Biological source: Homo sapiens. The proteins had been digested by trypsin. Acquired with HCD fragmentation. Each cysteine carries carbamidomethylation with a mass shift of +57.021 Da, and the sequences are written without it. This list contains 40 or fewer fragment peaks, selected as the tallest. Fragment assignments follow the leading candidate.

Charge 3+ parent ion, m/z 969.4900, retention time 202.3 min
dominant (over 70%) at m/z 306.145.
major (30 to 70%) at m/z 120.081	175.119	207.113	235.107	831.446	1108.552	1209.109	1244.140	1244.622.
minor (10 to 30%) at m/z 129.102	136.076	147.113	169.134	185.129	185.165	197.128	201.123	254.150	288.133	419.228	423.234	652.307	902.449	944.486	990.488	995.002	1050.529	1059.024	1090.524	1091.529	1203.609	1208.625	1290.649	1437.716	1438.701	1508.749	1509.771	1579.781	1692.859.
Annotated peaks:
mz,ion
175.119,y(1)+
423.234,y(3)+
652.307,y(5)+
902.449,y(7)+
1090.524,y(9)+
1203.609,y(10)+
1290.649,y(11)+
1437.716,y(12)+
1508.749,y(13)+
1579.781,y(14)+
1692.859,y(15)+
1059.024,y(19)++
1108.552,y(20)++
1208.625,y(22)++
1244.140,y(23)++
235.107,b(2)+
306.145,b(3)+
419.228,b(4)+
288.133,b(3)-H2O+
207.113,a(2)+
185.129,int AI
201.123,int SL
120.081,imm F
1091.529,y(9)+ M+1
Putative peptide: SFAIASLVETGHLAAFSLTSHLNDTFR via the M+1 peak
Chance of being right: 0.90
Formula: C131H201N35O40 | Share of listed intensity explained: 67% | Species: Homo sapiens | Precursor neutral mass: 2905.448 Da (M+1 peak)